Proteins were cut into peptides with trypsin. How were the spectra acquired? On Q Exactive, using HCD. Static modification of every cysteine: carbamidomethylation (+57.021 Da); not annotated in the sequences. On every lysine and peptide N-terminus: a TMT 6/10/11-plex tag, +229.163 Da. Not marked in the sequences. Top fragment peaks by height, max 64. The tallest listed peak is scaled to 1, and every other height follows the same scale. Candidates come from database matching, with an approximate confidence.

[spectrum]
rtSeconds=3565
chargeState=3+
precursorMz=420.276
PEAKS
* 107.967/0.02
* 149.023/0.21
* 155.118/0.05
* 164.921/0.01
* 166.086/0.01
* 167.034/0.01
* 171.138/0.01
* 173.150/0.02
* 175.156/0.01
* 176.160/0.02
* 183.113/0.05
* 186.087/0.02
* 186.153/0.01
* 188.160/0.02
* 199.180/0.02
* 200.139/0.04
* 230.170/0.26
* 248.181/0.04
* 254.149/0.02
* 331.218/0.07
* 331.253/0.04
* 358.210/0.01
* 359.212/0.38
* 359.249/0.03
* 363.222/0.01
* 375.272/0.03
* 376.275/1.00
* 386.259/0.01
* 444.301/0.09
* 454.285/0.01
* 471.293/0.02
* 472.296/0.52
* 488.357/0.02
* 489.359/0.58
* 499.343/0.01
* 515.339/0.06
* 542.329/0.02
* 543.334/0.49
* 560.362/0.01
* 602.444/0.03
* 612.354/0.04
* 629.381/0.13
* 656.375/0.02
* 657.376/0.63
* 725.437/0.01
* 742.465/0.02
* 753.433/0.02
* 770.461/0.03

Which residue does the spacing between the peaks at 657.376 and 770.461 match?
The gap is 113.085, which matches leucine or isoleucine (L/I), residue mass 113.084.

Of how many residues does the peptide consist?
Number of residues: 7.

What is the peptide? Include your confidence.
ELANILK
Posterior probability: 99%
Close rivals: none close

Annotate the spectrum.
[(186.09, "int(AN)"), (230.17, "tag ion"), (331.22, "a1"), (359.21, "b1"), (359.25, "y1-NH3"), (376.28, "y1"), (444.30, "a2"), (454.29, "b2-H2O"), (472.30, "b2"), (489.36, "y2"), (515.34, "a3"), (543.33, "b3"), (602.44, "y3"), (629.38, "a4"), (657.38, "b4"), (742.47, "a5"), (753.43, "b5-NH3"), (770.46, "b5")]

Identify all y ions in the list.
y1, y2 and y3.